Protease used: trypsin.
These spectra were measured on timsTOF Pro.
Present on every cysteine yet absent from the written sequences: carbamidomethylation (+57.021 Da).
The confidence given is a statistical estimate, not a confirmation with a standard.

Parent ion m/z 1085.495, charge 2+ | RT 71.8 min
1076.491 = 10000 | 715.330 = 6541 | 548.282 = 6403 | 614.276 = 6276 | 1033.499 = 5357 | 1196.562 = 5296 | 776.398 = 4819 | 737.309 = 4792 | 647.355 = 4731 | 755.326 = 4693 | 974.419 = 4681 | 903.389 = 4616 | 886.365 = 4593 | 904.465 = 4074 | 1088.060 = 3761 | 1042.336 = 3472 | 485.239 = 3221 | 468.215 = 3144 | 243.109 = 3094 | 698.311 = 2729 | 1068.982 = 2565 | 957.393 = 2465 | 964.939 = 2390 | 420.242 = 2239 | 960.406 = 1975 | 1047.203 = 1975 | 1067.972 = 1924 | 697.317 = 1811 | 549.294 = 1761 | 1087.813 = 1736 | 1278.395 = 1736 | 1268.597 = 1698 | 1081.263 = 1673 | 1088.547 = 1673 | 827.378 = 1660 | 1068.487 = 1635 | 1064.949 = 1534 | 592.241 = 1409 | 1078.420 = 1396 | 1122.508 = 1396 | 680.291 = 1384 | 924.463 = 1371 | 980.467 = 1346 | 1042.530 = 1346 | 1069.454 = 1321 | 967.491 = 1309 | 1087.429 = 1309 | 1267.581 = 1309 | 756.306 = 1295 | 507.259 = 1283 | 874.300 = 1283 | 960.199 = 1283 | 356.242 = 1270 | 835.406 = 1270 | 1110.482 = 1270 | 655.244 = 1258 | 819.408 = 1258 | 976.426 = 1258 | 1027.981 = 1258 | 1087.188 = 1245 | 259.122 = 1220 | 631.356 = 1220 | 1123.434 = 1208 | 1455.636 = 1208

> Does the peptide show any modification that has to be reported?
No, nothing to report.

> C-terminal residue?
It is arginine (R).

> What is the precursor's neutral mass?
First m/z − 1.00728, then × 2: 2168.975 Da.

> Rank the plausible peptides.
QNLEETGMAYEQEVEMIR (prob. 99%)

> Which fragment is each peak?
548.282,y4
647.355,y5
776.398,y6
904.465,y7
1033.499,y8
1196.562,y9
1267.581,y10
1455.636,y12
243.109,b2
485.239,b4
614.276,b5
715.330,b6
903.389,b8
974.419,b9
468.215,b4-NH3
697.317,b6-H2O
698.311,b6-NH3
755.326,b7-NH3
886.365,b8-NH3
957.393,b9-NH3
1076.491,precursor-H2O(2+)

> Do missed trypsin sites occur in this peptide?
No missed cleavages.

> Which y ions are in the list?
y4, y5, y6, y7, y8, y9, y10 and y12.

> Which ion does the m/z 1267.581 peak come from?
The identity of the m/z 1267.581 peak is y10: the last 10 residues (AYEQEVEMIR), charge 1+.

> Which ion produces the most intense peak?
What appears at m/z 1076.491 is precursor-H2O(2+), namely the whole peptide after loss of water.